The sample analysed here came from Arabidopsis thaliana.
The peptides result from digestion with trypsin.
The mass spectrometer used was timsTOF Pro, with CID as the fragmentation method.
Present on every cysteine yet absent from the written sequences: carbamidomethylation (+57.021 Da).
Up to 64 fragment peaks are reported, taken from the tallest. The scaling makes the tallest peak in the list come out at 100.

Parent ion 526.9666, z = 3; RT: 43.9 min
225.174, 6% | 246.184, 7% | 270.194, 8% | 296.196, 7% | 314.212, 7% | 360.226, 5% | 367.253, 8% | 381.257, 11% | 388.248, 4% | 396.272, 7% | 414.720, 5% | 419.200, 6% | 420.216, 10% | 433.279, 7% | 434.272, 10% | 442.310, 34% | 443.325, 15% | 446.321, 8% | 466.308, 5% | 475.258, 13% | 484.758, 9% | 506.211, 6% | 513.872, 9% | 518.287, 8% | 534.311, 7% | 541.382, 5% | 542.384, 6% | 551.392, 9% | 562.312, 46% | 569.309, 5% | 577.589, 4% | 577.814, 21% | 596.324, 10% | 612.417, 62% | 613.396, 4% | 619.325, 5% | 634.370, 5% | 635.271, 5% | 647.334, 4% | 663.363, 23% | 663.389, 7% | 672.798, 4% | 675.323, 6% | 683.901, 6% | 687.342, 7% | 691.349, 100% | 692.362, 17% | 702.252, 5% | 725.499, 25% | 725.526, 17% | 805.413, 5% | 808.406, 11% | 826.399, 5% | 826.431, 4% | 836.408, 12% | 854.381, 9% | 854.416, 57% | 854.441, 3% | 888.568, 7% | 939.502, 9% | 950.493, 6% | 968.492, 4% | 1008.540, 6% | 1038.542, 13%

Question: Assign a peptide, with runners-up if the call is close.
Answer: RIYEEYLAVPVVK, probability 0.99

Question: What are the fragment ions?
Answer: 246.184 -> y2 | 270.194 -> b2 | 381.257 -> internal LAVP | 419.200 -> b6-NH3++ | 442.310 -> y4 | 534.311 -> a4 | 541.382 -> y5 | 562.312 -> b4 | 569.309 -> b9++ | 612.417 -> y6 | 691.349 -> b5 | 725.499 -> y7 | 836.408 -> b6-H2O | 854.416 -> b6 | 888.568 -> y8 | 1038.542 -> b8

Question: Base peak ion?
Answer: The ion observed at m/z 691.349 is b5. It represents the first 5 residues (RIYEE), charge 1+.